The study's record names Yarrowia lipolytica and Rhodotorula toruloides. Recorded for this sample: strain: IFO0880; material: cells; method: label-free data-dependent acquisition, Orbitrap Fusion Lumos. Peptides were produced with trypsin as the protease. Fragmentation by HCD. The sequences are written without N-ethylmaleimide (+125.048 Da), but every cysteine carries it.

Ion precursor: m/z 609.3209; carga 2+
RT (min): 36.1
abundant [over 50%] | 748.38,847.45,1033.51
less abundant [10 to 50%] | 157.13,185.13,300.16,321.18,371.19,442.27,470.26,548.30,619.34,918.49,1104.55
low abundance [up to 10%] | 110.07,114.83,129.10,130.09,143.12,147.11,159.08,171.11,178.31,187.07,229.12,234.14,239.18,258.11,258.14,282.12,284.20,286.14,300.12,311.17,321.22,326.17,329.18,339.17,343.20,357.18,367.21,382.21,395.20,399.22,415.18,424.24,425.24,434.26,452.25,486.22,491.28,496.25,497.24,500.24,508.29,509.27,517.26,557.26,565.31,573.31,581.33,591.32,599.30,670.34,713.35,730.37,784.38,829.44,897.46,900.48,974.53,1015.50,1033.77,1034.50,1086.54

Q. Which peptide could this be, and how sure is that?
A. LADAVEAGGISSK
Confidence in the match: secure, 99%

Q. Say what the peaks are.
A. 748.38 [y8+]; 1033.51 [y11+]; 847.45 [y9+]; 300.16 [b3+]; 619.34 [y7+]; 548.30 [y6+]; 371.19 [b4+]; 185.13 [b2+]; 157.13 [a2+]; 918.49 [y10+]; 1104.55 [y12+]; 321.18 [y3+]; 470.26 [b5+]; 442.27 [a5+]; 730.37 [y8-H2O+]; 357.18 [int(ADAV)]; 343.20 [a4+]; 258.11 [int(ADA)]; 286.14 [int(DAV)]; 599.30 [b6+]; 491.28 [y5+]; 234.14 [y2+]; 187.07 [int(AD)]; 1015.50 [y11-H2O+]; 670.34 [b7+]; 147.11 [y1+]; 784.38 [b9+]; 434.26 [y4+]; 171.11 [int(AV)]; 229.12 [int(VE)]; 129.10 [y1-H2O+]; 143.12 [int(AV-CO)]; 897.46 [b10+]; 517.26 [y11++]; 415.18 [int(DAVE)]; 159.08 [int(AD-CO)]; 452.25 [b5-H2O+]; 130.09 [y1-NH3+]; 829.44 [y9-H2O+]; 1086.54 [y12-H2O+]; 900.48 [y10-H2O+]

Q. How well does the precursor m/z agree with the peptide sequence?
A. The m/z should be 609.3222 in theory, so the error is -2.2 ppm.